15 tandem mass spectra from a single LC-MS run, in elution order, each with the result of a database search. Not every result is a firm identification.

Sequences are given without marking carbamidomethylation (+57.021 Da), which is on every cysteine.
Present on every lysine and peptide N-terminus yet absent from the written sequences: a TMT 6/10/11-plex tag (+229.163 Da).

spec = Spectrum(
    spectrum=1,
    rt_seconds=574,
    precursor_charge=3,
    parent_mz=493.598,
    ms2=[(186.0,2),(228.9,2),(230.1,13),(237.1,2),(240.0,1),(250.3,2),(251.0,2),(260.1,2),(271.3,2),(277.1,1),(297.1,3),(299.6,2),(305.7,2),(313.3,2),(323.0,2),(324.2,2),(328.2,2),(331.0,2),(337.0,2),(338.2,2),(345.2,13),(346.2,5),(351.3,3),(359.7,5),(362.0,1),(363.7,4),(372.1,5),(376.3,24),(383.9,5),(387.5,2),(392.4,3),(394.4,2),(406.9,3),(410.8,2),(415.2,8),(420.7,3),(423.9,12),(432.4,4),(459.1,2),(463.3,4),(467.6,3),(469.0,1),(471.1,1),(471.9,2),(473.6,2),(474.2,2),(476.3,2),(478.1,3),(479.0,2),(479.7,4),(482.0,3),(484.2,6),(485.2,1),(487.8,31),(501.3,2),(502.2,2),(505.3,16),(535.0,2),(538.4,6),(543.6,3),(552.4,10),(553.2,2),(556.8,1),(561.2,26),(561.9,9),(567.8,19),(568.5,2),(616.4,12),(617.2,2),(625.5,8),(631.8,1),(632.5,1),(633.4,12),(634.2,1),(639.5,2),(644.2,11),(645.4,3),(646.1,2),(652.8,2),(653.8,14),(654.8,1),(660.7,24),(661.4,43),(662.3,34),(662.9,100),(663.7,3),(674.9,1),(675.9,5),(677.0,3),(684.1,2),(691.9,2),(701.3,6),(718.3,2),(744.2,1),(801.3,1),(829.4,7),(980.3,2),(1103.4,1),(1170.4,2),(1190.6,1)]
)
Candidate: DRCGQQEK
Estimated probability: 99%
Other possibilities: -
Peak identities: 376.3 (y1); 505.3 (y2); 633.4 (y3); 567.8 (y7++); 345.2 (b1); 501.3 (b2); 661.4 (b3); 718.3 (b4); 359.7 (b4++); 423.9 (b5++); 552.4 (b7++); 644.2 (b3-NH3); 829.4 (b5-NH3); 645.4 (b3-NH3 13C)

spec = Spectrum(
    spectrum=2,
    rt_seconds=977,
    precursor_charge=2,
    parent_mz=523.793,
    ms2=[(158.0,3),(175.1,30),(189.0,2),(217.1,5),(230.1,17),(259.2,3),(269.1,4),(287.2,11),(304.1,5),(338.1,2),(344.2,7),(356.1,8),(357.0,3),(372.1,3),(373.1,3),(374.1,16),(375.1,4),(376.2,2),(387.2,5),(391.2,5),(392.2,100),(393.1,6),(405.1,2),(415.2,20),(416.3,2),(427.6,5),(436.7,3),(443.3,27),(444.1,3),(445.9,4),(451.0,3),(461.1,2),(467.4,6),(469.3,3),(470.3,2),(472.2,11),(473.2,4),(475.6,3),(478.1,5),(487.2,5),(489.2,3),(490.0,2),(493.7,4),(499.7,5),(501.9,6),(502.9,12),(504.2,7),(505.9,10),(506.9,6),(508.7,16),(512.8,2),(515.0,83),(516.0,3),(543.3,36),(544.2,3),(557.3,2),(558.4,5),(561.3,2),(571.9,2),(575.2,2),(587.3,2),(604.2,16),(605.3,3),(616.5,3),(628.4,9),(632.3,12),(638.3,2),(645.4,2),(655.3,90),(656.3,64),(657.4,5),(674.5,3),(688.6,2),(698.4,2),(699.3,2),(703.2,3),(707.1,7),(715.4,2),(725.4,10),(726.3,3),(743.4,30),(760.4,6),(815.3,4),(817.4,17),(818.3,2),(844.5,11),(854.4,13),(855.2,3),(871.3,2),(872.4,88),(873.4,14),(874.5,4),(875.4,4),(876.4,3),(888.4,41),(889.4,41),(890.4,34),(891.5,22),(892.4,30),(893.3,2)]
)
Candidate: GQGALSER
Estimated probability: 99%
Other possibilities: -
Peak identities: 175.1 (y1); 304.1 (y2); 391.2 (y3); 504.2 (y4); 575.2 (y5); 632.3 (y6); 760.4 (y7); 287.2 (b1); 415.2 (b2); 472.2 (b3); 543.3 (b4); 743.4 (b6); 872.4 (b7); 158.0 (y1-NH3); 374.1 (y3-NH3); 487.2 (y4-NH3); 557.3 (y5-H2O); 725.4 (b6-H2O); 854.4 (b7-H2O); 259.2 (a1); 387.2 (a2); 628.4 (a5); 844.5 (a7); 515.0 (prec-H2O++); 375.1 (y3-NH3 13C); 416.3 (b2 13C); 473.2 (b3 13C); 544.2 (b4 13C); 873.4 (b7 13C)

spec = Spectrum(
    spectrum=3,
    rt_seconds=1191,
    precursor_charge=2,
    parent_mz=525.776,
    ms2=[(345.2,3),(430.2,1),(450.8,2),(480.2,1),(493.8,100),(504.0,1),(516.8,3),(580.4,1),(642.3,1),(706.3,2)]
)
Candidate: AEM[Oxidation]EIGR
Estimated probability: 55%
Other possibilities: AEM[Oxidation]ELGR 35%
The sequence fits with Ile and with Leu.
Peak identities for the first candidate: 345.2 (y3); 706.3 (b4); 516.8 (prec-H2O++)

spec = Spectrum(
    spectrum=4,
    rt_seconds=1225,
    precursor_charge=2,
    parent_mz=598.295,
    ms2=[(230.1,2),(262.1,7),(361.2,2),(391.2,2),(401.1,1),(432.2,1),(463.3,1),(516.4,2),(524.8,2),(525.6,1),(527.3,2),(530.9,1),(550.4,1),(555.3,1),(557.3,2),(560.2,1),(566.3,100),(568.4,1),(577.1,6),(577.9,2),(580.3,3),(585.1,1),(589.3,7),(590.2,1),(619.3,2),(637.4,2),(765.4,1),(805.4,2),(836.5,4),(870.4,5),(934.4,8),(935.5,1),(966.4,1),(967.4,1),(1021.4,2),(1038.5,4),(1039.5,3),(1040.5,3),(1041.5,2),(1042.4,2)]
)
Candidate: LM[Oxidation]EGEESR
Estimated probability: 98%
Other possibilities: -
Peak identities: 262.1 (y2); 391.2 (y3); 577.1 (y5); 805.4 (b5); 934.4 (b6); 1021.4 (b7); 589.3 (prec-H2O++); 577.9 (y5 13C); 935.5 (b6 13C)

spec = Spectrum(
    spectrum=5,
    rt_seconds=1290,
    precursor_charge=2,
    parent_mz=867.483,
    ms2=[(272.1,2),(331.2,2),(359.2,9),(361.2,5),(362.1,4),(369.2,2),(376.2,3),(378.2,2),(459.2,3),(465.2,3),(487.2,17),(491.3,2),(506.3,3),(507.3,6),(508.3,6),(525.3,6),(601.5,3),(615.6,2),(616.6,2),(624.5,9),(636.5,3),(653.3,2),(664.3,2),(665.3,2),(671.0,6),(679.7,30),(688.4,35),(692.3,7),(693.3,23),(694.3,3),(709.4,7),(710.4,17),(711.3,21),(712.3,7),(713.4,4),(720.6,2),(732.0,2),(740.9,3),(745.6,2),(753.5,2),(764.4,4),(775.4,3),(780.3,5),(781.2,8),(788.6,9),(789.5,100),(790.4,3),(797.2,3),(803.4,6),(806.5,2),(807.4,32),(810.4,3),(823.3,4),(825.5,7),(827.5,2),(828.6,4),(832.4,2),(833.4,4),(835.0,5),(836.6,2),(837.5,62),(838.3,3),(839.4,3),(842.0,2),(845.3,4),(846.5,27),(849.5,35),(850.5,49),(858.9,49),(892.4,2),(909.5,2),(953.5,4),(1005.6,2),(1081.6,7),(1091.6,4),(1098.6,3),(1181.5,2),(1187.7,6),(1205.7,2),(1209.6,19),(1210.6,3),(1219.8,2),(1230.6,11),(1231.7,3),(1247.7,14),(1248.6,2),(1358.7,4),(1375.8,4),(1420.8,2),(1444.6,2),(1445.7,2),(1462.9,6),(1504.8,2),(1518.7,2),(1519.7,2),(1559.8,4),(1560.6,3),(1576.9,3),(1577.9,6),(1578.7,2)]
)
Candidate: EQPQLQQQPRPR
Estimated probability: 99%
Other possibilities: -
Peak identities: 525.3 (y4); 653.3 (y5); 1247.7 (y10); 624.5 (y10++); 1375.8 (y11); 688.4 (y11++); 359.2 (b1); 487.2 (b2); 825.5 (b5); 953.5 (b6); 1081.6 (b7); 1209.6 (b8); 1462.9 (b10); 1559.8 (b11); 507.3 (y4-H2O); 508.3 (y4-NH3); 764.4 (y6-NH3); 892.4 (y7-NH3); 1005.6 (y8-NH3); 1230.6 (y10-NH3); 1358.7 (y11-NH3); 807.4 (b5-H2O); 331.2 (a1); 459.2 (a2); 858.9 (prec-H2O++); 1210.6 (b8 13C); 1231.7 (y10-NH3 13C); 1248.6 (y10 13C); 1560.6 (b11 13C)

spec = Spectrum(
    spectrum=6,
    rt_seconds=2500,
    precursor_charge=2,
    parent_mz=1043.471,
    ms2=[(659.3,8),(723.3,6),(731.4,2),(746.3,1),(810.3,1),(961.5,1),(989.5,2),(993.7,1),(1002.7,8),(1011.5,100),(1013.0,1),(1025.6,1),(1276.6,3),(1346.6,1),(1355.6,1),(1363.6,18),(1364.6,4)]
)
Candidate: SGSM[Oxidation]DSPMSTENNSQLR
Estimated probability: 90%
Other possibilities: -
Peak identities: 731.4 (y6); 1276.6 (y11); 1363.6 (y12); 723.3 (b5); 1355.6 (b11); 1364.6 (y12 13C)

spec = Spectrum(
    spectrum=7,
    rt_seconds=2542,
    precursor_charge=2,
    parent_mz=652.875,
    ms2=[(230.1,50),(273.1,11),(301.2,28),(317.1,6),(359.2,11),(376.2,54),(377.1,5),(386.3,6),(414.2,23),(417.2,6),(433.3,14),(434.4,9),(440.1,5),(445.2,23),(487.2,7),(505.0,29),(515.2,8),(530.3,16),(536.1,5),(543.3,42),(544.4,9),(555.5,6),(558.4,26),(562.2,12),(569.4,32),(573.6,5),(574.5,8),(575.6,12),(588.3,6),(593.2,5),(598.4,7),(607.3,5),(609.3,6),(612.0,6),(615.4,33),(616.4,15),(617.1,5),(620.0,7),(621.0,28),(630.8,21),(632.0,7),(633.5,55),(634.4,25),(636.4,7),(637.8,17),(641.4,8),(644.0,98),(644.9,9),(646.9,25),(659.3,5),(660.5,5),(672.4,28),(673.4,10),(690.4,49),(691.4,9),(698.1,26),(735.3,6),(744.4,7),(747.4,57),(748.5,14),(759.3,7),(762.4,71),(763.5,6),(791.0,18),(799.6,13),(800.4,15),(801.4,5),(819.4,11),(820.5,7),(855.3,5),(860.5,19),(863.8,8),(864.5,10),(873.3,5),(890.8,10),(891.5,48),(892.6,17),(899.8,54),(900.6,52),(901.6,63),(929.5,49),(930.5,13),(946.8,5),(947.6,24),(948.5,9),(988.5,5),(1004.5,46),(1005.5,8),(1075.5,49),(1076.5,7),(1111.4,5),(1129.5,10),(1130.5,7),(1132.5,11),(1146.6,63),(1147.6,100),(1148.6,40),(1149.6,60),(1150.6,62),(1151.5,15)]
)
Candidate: ALEEQEK
Estimated probability: 99%
Other possibilities: -
Peak identities: 376.2 (y1); 633.5 (y3); 762.4 (y4); 891.5 (y5); 1004.5 (y6); 301.2 (b1); 414.2 (b2); 543.3 (b3); 672.4 (b4); 800.4 (b5); 929.5 (b6); 487.2 (y2-H2O); 744.4 (y4-H2O); 873.3 (y5-H2O); 273.1 (a1); 386.3 (a2); 644.0 (prec-H2O++); 377.1 (y1 13C); 544.4 (b3 13C); 634.4 (y3 13C); 673.4 (b4 13C); 763.5 (y4 13C); 801.4 (b5 13C); 892.6 (y5 13C); 930.5 (b6 13C); 1005.5 (y6 13C)

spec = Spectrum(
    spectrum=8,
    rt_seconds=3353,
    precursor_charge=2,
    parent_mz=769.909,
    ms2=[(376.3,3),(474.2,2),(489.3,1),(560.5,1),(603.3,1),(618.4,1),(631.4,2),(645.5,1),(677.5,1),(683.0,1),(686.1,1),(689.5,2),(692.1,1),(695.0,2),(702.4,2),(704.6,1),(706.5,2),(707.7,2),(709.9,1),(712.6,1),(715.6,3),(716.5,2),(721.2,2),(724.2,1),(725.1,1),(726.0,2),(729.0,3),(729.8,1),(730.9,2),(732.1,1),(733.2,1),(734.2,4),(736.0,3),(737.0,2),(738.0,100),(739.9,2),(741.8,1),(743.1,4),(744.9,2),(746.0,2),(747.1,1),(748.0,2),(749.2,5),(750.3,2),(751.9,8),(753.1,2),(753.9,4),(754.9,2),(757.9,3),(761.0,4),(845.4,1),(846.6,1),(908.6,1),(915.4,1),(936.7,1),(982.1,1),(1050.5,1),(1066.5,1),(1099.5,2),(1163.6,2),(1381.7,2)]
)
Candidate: DEEM[Oxidation]SAAAIK
Estimated probability: 90%
Other possibilities: -
Peak identities: 376.3 (y1); 761.0 (prec-H2O++)

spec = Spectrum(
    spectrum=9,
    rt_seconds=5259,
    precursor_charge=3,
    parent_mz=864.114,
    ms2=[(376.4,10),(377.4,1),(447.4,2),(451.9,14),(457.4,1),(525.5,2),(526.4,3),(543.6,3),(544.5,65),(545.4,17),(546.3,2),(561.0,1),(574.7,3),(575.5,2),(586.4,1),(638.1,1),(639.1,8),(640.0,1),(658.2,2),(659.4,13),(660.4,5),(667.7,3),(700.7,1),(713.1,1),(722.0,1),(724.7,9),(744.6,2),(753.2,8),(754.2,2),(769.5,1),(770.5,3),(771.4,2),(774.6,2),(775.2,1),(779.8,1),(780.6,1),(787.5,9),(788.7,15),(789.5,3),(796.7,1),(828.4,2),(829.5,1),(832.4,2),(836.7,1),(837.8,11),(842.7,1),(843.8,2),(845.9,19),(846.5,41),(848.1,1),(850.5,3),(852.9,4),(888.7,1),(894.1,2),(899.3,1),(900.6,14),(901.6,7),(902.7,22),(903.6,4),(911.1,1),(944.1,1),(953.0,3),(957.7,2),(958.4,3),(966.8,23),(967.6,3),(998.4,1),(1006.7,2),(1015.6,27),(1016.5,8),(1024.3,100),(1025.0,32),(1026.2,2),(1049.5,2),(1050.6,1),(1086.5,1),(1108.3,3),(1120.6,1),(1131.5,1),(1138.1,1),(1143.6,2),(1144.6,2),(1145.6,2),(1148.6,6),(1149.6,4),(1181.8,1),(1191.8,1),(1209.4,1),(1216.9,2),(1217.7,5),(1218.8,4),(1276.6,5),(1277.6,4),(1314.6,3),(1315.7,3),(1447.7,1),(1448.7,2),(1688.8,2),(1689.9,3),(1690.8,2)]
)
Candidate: ARENSDFVQGNGADLQDPAK
Estimated probability: 99%
Other possibilities: -
Peak identities: 376.4 (y1); 447.4 (y2); 544.5 (y3); 659.4 (y4); 900.6 (y6); 1015.6 (y7); 1143.6 (y9); 1314.6 (y11); 451.9 (b6++); 1049.5 (b7); 525.5 (b7++); 1148.6 (b8); 1276.6 (b9); 639.1 (b9++); 667.7 (b10++); 724.7 (b11++); 753.2 (b12++); 788.7 (b13++); 845.9 (b14++); 966.8 (b16++); 1024.3 (b17++); 1108.3 (b19++); 526.4 (y3-H2O); 787.5 (y5 or b5); 902.7 (y15++ or b15++); 377.4 (y1 13C); 545.4 (y3 13C); 660.4 (y4 13C); 901.6 (y6 13C); 1016.5 (y7 13C); 1050.6 (b7 13C); 1149.6 (b8 13C); 1277.6 (b9 13C); 1315.7 (y11 13C)

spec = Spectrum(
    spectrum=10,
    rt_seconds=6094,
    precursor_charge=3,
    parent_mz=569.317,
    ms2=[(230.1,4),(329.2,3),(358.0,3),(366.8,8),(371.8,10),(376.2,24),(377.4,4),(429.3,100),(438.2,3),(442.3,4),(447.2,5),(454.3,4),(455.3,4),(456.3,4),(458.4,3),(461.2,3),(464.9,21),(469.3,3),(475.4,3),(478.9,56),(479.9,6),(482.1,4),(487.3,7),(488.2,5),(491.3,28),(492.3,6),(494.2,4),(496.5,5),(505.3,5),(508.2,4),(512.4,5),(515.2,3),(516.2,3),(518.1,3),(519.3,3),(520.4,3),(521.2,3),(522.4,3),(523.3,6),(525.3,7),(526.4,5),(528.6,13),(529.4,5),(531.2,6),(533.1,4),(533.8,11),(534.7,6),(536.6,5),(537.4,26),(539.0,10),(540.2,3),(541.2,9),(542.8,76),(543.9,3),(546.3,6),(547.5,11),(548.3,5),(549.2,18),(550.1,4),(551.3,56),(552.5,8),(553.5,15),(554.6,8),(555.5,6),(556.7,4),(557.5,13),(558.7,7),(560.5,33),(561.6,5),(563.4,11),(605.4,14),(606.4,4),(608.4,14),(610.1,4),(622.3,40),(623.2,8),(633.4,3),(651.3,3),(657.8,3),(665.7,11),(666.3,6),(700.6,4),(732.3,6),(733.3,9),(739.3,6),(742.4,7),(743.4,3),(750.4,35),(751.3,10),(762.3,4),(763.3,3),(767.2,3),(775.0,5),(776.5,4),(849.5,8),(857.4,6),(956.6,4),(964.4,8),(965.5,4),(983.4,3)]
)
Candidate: VLYHDVQMDK
Estimated probability: 99%
Other possibilities: -
Peak identities: 376.2 (y1); 491.3 (y2); 622.3 (y3); 750.4 (y4); 849.5 (y5); 964.4 (y6); 551.3 (y7++); 329.2 (b1); 442.3 (b2); 605.4 (b3); 742.4 (b4); 371.8 (b4++); 857.4 (b5); 429.3 (b5++); 956.6 (b6); 478.9 (b6++); 542.8 (b7++); 608.4 (b8++); 665.7 (b9++); 732.3 (y4-H2O); 733.3 (y4-NH3); 533.8 (b7-H2O++); 563.4 (prec-H2O+++); 377.4 (y1 13C); 492.3 (y2 13C); 606.4 (b3 13C); 623.2 (y3 13C); 743.4 (b4 13C); 751.3 (y4 13C); 965.5 (y6 13C)

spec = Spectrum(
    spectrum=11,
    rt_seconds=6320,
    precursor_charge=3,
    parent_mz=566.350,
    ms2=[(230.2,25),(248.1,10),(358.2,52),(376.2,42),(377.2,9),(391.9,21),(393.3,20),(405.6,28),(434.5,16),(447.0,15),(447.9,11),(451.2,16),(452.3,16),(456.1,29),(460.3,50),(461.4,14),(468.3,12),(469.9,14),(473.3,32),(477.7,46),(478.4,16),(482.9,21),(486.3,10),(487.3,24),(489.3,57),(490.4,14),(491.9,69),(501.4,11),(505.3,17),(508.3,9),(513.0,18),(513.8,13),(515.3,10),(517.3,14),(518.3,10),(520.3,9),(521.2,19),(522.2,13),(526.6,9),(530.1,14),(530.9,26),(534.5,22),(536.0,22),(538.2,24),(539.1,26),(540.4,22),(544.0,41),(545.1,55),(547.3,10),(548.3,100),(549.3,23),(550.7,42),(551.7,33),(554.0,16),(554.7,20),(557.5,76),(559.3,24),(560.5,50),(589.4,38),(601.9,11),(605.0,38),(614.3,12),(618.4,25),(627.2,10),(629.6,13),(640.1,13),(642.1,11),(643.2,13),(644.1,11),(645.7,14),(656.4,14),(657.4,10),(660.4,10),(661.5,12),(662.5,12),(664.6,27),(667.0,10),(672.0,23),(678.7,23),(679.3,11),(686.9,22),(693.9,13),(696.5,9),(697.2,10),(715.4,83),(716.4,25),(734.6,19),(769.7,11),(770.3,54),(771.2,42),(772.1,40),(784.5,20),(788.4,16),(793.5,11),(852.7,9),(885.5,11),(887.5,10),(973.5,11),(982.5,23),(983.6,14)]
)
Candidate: VRVPETAPELK
Estimated probability: 99%
Other possibilities: -
Peak identities: 376.2 (y1); 489.3 (y2); 618.4 (y3); 715.4 (y4); 887.5 (y6); 557.5 (y8++); 982.5 (b7); 491.9 (b7++); 605.0 (b9++); 661.5 (b10++); 358.2 (y1-H2O or y4++); 560.5 (prec-H2O+++); 377.2 (y1 13C); 490.4 (y2 13C); 716.4 (y4 13C); 983.6 (b7 13C)

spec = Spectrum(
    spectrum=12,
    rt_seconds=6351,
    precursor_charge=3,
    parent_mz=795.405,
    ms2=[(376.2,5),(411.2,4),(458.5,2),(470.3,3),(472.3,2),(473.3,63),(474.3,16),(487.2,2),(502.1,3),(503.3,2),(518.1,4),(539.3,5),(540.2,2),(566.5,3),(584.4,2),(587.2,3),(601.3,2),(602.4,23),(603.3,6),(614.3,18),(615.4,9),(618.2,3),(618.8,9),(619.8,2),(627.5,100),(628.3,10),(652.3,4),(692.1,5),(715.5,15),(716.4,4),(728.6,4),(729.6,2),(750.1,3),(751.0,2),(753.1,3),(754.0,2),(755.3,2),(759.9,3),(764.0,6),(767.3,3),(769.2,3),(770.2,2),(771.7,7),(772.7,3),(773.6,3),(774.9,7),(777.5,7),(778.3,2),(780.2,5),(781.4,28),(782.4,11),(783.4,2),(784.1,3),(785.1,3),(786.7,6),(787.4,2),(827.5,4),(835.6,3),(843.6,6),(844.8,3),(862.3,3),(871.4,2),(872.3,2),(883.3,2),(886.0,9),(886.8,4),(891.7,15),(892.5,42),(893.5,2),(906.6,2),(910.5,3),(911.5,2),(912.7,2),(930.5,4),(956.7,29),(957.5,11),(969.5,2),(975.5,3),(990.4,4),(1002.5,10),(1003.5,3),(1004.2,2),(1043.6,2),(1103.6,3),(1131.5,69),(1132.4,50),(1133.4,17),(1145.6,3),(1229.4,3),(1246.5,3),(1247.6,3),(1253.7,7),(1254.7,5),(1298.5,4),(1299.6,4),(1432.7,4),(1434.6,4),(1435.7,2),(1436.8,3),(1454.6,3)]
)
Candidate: QQQPCMEPPESQLEPK
Estimated probability: 99%
Other possibilities: -
Peak identities: 376.2 (y1); 473.3 (y2); 602.4 (y3); 715.5 (y4); 843.6 (y5); 930.5 (y6); 1253.7 (y9); 627.5 (y9++); 886.0 (y13++); 614.3 (b3); 871.4 (b5); 1002.5 (b6); 1131.5 (b7); 1454.6 (b10); 891.7 (b13++); 956.7 (b14++); 618.8 (y9-NH3++ or y9-H2O++); 474.3 (y2 13C); 603.3 (y3 13C); 615.4 (b3 13C); 716.4 (y4 13C); 844.8 (y5 13C); 1003.5 (b6 13C); 1132.4 (b7 13C); 1254.7 (y9 13C)

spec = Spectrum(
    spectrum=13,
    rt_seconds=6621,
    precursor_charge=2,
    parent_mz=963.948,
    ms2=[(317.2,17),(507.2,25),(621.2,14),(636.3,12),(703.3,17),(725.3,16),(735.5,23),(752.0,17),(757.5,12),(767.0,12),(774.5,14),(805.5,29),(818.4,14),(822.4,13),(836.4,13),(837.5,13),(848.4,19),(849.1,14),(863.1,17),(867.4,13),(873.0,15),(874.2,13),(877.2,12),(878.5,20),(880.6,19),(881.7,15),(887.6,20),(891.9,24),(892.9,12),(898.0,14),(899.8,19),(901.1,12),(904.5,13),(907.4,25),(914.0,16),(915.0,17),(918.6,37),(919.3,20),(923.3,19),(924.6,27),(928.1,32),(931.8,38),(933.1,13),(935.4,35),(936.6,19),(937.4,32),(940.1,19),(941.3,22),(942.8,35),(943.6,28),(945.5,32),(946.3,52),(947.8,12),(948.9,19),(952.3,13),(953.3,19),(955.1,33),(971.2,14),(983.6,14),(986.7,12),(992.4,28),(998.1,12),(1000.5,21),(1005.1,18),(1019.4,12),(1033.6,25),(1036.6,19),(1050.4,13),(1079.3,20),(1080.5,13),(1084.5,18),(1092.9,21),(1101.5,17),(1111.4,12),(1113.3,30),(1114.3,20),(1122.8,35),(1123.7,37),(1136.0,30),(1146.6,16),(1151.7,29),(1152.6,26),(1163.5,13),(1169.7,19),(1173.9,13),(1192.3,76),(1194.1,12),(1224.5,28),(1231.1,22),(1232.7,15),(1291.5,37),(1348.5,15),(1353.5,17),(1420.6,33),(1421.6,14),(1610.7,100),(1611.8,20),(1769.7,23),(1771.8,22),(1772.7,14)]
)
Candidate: SPCECESLVEFQGR
Estimated probability: 99%
Other possibilities: -
Peak identities: 507.2 (y4); 636.3 (y5); 848.4 (y7); 935.4 (y8); 1224.5 (y10); 1353.5 (y11); 757.5 (y12++); 1610.7 (y13); 317.2 (b1); 703.3 (b4); 992.4 (b6); 1079.3 (b7); 1291.5 (b9); 1420.6 (b10); 955.1 (prec-H2O++); 936.6 (y8 13C); 1080.5 (b7 13C); 1421.6 (b10 13C); 1611.8 (y13 13C)

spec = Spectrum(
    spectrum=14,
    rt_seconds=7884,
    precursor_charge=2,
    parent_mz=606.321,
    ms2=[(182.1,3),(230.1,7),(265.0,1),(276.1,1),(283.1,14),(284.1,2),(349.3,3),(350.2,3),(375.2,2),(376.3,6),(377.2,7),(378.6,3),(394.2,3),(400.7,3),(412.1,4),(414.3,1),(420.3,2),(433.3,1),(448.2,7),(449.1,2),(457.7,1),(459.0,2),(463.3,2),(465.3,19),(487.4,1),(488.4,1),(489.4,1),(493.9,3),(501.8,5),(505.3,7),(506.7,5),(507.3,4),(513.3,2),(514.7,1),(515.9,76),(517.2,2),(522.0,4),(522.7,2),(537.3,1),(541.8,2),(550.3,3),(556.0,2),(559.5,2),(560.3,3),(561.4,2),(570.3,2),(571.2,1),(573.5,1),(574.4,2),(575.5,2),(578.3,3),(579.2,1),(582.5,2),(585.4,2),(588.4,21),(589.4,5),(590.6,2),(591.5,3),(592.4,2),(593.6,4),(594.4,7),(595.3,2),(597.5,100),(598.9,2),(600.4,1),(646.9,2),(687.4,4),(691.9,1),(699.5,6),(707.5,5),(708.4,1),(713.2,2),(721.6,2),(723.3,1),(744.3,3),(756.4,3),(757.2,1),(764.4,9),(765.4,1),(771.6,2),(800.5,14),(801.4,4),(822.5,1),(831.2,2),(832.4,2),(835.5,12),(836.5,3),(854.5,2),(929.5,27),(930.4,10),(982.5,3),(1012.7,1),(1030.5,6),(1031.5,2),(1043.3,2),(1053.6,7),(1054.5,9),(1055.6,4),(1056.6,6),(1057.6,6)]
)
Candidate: M[Oxidation]AGSEDK
Estimated probability: 99%
Other possibilities: -
Peak identities: 376.3 (y1); 707.5 (y4); 764.4 (y5); 835.5 (y6); 377.2 (b1); 448.2 (b2); 505.3 (b3); 349.3 (a1); 597.5 (prec-H2O++); 449.1 (b2 13C); 708.4 (y4 13C); 765.4 (y5 13C)

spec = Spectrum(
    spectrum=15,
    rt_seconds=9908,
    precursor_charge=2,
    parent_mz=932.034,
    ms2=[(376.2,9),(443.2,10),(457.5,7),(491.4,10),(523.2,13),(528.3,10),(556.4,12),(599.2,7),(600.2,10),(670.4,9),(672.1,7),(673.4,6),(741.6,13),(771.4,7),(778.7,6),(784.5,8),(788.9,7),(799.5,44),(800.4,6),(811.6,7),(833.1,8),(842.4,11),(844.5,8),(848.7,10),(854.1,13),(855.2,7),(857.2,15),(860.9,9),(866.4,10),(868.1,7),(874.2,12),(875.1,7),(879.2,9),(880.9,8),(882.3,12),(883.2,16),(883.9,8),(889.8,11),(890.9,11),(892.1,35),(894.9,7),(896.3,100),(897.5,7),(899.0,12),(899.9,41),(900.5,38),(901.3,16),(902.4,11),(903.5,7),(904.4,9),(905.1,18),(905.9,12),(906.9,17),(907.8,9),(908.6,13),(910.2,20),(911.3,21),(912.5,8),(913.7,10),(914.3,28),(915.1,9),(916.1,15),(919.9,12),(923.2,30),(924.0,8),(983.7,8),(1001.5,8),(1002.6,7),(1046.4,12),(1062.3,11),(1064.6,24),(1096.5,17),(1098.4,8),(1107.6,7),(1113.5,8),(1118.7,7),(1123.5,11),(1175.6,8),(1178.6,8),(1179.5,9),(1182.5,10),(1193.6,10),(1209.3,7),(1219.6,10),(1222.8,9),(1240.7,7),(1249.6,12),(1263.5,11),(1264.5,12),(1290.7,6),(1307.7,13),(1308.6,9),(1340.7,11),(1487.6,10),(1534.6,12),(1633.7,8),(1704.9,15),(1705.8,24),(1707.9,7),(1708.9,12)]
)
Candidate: VNLNEEPTTIFK
Estimated probability: 99%
Other possibilities: -
Peak identities: 376.2 (y1); 523.2 (y2); 1064.6 (y7); 1193.6 (y8); 1307.7 (y9); 1534.6 (y11); 443.2 (b2); 556.4 (b3); 670.4 (b4); 799.5 (b5); 1340.7 (b10); 1487.6 (b11); 1175.6 (y8-H2O); 1290.7 (y9-NH3); 528.3 (a3); 771.4 (a5); 900.5 (a6); 923.2 (prec-H2O++); 800.4 (b5 13C); 1308.6 (y9 13C)

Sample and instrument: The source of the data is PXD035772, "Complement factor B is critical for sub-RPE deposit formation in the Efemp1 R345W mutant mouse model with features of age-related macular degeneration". Sample from Mus musculus. The proteins had been digested by trypsin. These are CID spectra acquired on Orbitrap Fusion Lumos. Fragment m/z values are accurate only to about 0.5.